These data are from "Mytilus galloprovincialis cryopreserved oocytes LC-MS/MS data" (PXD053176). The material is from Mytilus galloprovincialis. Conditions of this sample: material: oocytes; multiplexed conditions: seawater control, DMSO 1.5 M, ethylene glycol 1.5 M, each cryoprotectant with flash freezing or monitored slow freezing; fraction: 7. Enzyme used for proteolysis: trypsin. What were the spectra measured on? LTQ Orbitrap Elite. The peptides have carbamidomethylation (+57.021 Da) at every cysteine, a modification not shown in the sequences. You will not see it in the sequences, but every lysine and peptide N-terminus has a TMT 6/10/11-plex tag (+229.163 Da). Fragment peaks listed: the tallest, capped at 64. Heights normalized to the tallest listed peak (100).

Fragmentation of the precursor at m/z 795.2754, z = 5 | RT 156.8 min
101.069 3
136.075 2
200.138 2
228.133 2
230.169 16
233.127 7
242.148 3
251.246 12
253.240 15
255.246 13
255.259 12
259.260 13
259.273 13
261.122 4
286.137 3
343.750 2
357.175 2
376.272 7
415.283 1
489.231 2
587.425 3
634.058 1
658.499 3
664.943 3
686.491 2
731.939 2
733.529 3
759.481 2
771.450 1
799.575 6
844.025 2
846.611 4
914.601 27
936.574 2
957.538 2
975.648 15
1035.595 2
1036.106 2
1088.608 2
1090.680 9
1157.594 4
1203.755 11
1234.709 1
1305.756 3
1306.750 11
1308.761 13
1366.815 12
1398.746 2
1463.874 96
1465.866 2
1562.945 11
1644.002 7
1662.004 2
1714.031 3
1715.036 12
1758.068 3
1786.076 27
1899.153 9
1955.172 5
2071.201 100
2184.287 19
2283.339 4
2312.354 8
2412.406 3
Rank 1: KVINGKPSMAAIGDLQVVPYLDELKK, probability 99%
Elemental formula: C168[13C]20H316N37[15N]5O47S; Theoretical neutral mass: 3971.3871 Da; Error: -11.7 ppm; Cleavages seen: 15 of 25; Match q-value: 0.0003
Matched peaks: 101.069 [imm Q], 136.075 [imm Y], 230.169 [whole tag], 242.148 [int(AIG)], 286.137 [int(IGD)], 343.750 [b2++], 357.175 [int(DLQ)], 376.272 [y1], 489.231 [int(PYLD)], 587.425 [b1], 658.499 [a2], 686.491 [b2], 733.529 [y2], 799.575 [b3], 846.611 [y3], 975.648 [y4], 1090.680 [y5], 1203.755 [y6], 1366.815 [y7], 1463.874 [y8], 1562.945 [y9], 1644.002 [y10-H2O], 1662.004 [y10], 1714.031 [b10], 1955.172 [b13], 2312.354 [y17-H2O]